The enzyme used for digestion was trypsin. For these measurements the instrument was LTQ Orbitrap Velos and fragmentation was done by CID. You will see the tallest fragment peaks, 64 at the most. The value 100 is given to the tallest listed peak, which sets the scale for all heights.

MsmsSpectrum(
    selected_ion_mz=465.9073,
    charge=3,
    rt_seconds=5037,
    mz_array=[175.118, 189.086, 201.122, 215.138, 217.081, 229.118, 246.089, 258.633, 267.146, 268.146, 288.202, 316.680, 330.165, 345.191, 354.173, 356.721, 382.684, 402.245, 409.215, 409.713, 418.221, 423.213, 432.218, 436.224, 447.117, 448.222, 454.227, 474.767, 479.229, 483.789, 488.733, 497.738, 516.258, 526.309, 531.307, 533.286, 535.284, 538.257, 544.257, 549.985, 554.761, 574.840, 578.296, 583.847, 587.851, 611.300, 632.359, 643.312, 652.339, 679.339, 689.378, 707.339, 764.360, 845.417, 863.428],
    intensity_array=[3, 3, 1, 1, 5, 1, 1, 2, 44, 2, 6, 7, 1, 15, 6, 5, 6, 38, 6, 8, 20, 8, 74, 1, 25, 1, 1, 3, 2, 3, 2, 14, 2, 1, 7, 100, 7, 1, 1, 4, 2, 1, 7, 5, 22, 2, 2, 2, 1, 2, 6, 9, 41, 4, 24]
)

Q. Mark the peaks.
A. y1 +R (175.118), y2 +L (288.202), y3 +N (402.245), y4 +M (533.286), y4++ (267.146), y5 +V (632.359), y5++ (316.680), y6 +G (689.378), y6++ (345.191), y7++ +E (409.713), b4 (479.229), b5 +V (578.296), b6 +E (707.339), b7 +G (764.360), b8 +V (863.428), y4-NH3 (516.258), y4-NH3++ (258.633), b8-H2O (845.417), VE-CO internal (201.122), VE internal (229.118), MN internal (246.089)

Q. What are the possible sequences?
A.
1) APYFVEGVMNLR, 98%

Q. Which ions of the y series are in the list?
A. y1, y2, y3, y4, y5, y6 and y7.

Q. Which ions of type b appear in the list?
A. b4, b5, b6, b7 and b8.

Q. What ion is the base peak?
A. m/z 533.286 corresponds to y4, i.e. the last 4 residues (MNLR), charge 1+.

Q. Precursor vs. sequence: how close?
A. With a calculated m/z of 465.9078, the error comes to -1.1 ppm.